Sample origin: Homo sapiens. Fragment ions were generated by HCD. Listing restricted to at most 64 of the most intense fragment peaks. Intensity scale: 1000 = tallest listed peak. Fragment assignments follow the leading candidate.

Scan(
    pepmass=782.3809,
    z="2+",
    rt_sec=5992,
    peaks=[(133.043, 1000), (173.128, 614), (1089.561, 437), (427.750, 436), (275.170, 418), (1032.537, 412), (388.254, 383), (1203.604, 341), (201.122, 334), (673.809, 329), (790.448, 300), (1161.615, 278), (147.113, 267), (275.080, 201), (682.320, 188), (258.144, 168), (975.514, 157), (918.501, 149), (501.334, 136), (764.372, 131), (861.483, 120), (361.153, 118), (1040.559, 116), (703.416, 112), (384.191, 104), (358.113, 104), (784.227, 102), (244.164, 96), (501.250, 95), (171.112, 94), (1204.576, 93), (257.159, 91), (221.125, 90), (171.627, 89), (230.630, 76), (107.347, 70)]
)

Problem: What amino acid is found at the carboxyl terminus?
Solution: Lysine [K].

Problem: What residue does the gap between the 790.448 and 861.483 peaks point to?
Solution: Observed difference: 71.035. Matching residue: alanine (A). Residue mass: 71.037.

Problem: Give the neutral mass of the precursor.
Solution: The neutral mass is 1562.747 Da, from (m/z − 1.00728) × 2.

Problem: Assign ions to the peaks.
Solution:
133.043	immonium C(cam)
173.128	a2
1089.561	y12
275.170	y2
1032.537	y11
388.254	y3
1203.604	y13
201.122	b2
673.809	y14-NH3++
790.448	y7
147.113	y1
275.080	C[+57.0215]N internal
682.320	y14++
258.144	y2-NH3
975.514	y10
918.501	y9
501.334	y4
861.483	y8
361.153	b3
703.416	y6
257.159	y2-H2O

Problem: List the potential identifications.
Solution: SIC[+57.0215]NGGGGASAMLIQK [firm]

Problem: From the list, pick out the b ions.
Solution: b2 and b3.